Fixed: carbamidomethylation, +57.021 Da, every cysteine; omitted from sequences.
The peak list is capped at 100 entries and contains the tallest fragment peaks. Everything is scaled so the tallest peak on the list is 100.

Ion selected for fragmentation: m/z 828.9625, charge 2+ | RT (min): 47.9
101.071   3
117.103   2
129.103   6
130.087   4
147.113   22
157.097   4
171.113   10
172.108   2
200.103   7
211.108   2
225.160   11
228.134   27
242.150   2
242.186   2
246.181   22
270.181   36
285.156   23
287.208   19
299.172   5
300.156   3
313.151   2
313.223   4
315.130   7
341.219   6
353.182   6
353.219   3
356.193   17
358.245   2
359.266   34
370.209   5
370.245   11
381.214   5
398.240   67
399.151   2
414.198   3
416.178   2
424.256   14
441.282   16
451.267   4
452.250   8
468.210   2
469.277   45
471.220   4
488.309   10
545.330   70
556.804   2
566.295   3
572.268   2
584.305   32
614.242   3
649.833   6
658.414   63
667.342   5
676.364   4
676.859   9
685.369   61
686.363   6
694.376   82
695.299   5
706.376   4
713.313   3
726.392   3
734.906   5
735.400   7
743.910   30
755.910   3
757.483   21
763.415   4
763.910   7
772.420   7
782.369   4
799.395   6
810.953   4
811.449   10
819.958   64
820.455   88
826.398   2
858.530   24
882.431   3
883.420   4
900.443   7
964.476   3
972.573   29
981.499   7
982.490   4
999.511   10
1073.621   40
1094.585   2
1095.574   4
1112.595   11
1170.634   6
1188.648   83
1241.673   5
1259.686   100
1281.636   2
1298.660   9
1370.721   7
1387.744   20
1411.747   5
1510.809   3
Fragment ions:
147.113 y1
246.181 y2
359.266 y3
488.309 y4
545.330 y5
658.414 y6
757.483 y7
858.530 y8
972.573 y9
1073.621 y10
1188.648 y11
1259.686 y12
1387.744 y13
694.376 y13 2+
743.910 y14 2+
772.420 y15 2+
171.113 b2
270.181 b3
398.240 b4
469.277 b5
584.305 b6
799.395 b8
900.443 b9
999.511 b10
1112.595 b11
1298.660 b13
1411.747 b14
1510.809 b15
129.103 y1-H2O
130.087 y1-NH3
1170.634 y11-H2O
1241.673 y12-H2O
1370.721 y13-NH3
685.369 y13-H2O 2+
734.906 y14-H2O 2+
735.400 y14-NH3 2+
763.415 y15-H2O 2+
763.910 y15-NH3 2+
381.214 b4-NH3
451.267 b5-H2O
452.250 b5-NH3
566.295 b6-H2O
667.342 b7-H2O
782.369 b8-NH3
882.431 b9-H2O
883.420 b9-NH3
981.499 b10-H2O
982.490 b10-NH3
1094.585 b11-H2O
1095.574 b11-NH3
1281.636 b13-NH3
242.186 a3
370.245 a4
441.282 a5
819.958 prec-H2O 2+
820.455 prec-NH3 2+
157.097 internal GV
172.108 internal QA-CO
200.103 internal QA
228.134 internal VQ
285.156 internal GVQ
299.172 internal VQA
300.156 internal LGE
315.130 internal QAD
356.193 internal GVQA
414.198 internal VQAD
416.178 internal QADT
101.071 imm(Q)
Proposed sequence: LGVQADTNTVLGELVK (99%)
PTMs: none
Chemical formula: C72H125N19O25
Precursor error: +0.6 ppm
Intensity explained: 90%
Neutral mass: 1655.910 Da
Order not shown by the fragments: none

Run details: Sample details: run type: standard. Fragmented by HCD. Material: synthetic peptides.